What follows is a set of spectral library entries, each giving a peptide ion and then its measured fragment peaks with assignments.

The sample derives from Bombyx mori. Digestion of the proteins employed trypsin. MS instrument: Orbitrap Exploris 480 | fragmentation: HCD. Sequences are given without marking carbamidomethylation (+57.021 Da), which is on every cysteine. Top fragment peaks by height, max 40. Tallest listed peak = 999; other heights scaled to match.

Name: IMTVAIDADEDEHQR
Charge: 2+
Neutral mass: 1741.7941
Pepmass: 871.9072
#m/z  intensidad  asignación
169.134  93
173.129  79  int TV-CO
175.119  61  y1
178.087  48
201.124  84  int TV
217.137  195  a2
233.094  56  int MT
244.093  48
245.132  200  b2
260.197  105
272.161  105  int TVA
314.154  48
328.170  183  b3-H2O
346.180  180  b3
403.204  114  int MTVA
407.157  108
423.262  191
427.239  74  b4-H2O
431.154  158
440.236  62  y3
449.167  317
498.273  59  b5-H2O
516.287  53  b5
533.312  59
534.297  79
551.322  179
569.278  118  y4
584.239  72
594.218  105
612.232  168
666.347  143
813.351  116  y6
853.408  999
928.379  99  y7
999.415  224  y8
1114.441  487  y9
1227.527  338  y10
1298.563  417  y11
1397.636  111  y12
1498.682  125  y13
P(correct): 99%

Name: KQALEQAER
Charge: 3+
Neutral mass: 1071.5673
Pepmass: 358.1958
#m/z  intensidad  asignación
112.087  46  Imm-R-NH3
116.071  43
129.066  53
129.102  258
130.087  78
141.102  61
147.113  156
155.082  40
158.093  82  y1-NH3
175.119  999  y1
185.092  66
186.123  42
202.118  45
212.140  41  b4-H2O(2+)
215.139  185
240.134  138  b2-NH3
243.133  72
245.125  104
262.149  41
293.652  57
304.162  85  y2
311.182  143
314.163  43
323.180  51
327.204  48
340.140  306
341.018  96
341.193  325
342.178  224
353.218  40
360.236  220
370.245  75
375.199  194  y3
398.238  73
475.263  369
486.233  108  y4-NH3
503.258  60  y4
586.296  61
597.261  82
604.305  493
P(correct): 98%

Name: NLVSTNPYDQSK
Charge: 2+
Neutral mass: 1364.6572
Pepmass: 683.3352
#m/z  intensidad  asignación
147.113  155  y1
155.118  86
183.113  137
187.109  44  int VS
187.144  97
195.089  52
200.140  999  a2
216.098  38  int TN
228.134  508  b2
234.145  55  y2
249.099  63
267.109  84
268.165  51
294.148  44
306.120  37
309.193  41  b3-H2O
310.176  68  b3-NH3
327.204  255  b3
345.178  66  y3-NH3
362.205  85  y3
376.150  76  int PYD
386.166  43
436.072  40
437.075  59
477.230  110  y4
485.237  43
504.206  57
665.337  35
719.327  41
720.321  42  y6-NH3
737.348  539  y6
814.416  57
851.390  107  y7
952.436  100  y8
1021.460  36  y9-H2O
1034.541  41
1035.531  59
1039.471  407  y9
1138.540  252  y10
1150.562  41
P(correct): 99%

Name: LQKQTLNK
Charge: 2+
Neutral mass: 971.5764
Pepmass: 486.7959
#m/z  intensidad  asignación
110.072  132
129.102  999  y1-H2O
130.087  193  y1-NH3
131.118  662
136.076  77
147.113  449  y1
175.119  166
199.181  140
215.140  68  int TL
225.124  241  b2-NH3
226.118  230
227.176  102
232.141  107
239.151  65
240.135  153
242.151  341  b2
243.146  114  y2-H2O
244.129  236  y2-NH3
246.182  136
257.160  84  int QK
261.156  776  y2
366.225  67  y6(2+)
374.241  155  y3
421.250  157  y7-H2O(2+)
421.742  307  y7-NH3(2+)
469.276  159
470.299  72
471.293  68  int KQTL
475.290  185  y4
498.297  65  b4
585.340  124  y5-H2O
586.323  160  y5-NH3
599.361  67  b5
603.348  270  y5
696.393  68
713.429  82  y6-H2O
714.422  84  y6-NH3
731.444  763  y6
842.469  111  y7-NH3
859.504  115  y7
P(correct): 99%

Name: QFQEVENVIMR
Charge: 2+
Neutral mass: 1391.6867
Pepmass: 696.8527
#m/z  intensidad  asignación
147.113  32
158.093  35  y1-NH3
169.134  33
175.120  259  y1
186.092  35
200.140  31
230.130  183
231.113  250
241.081  85
248.140  186  a2
258.122  135  b2-H2O
259.107  102  b2-NH3
276.135  113  b2
306.160  92  y2
322.188  999
386.183  55  b3-H2O
387.167  212  b3-NH3
404.193  39  b3
419.250  92
420.186  31
437.216  184
515.227  43  b4-H2O
516.212  97  b4-NH3
518.313  48  y4
550.286  47  y9-H2O(2+)
632.357  169  y5
679.329  81
680.307  46
687.848  161  prec-H2O(2+)
744.379  32  y6-NH3
761.400  371  y6
774.395  32
860.469  311  y7
963.494  42
971.504  51  y8-H2O
989.511  325  y8
1099.561  41  y9-H2O
1100.546  115  y9-NH3
1117.570  329  y9
1264.637  41  y10
P(correct): 99%

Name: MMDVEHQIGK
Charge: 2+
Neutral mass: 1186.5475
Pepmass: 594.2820
#m/z  intensidad  asignación
129.102  540  y1-H2O
130.086  309  y1-NH3
136.076  437
142.069  212
147.113  430  y1
169.098  150
175.120  190
186.088  169
186.124  284  y2-H2O
187.090  999
188.105  174
190.072  148
203.118  309
204.135  593  y2
216.099  151
223.156  183
228.134  155
235.094  759  a2
251.150  265
263.089  212  b2
266.125  212  int HQ
378.116  424  b3
391.200  338
395.169  197  int EHQ
428.254  142  y4-NH3
445.278  165  y4
528.762  147  y9(2+)
551.228  159
576.310  358
582.338  363  y5
609.264  403
711.382  306  y6
722.349  193
740.304  161
810.450  198  y7
865.381  301
871.342  160  b7
925.477  632  y8
1002.456  140
1056.517  262  y9
P(correct): 99%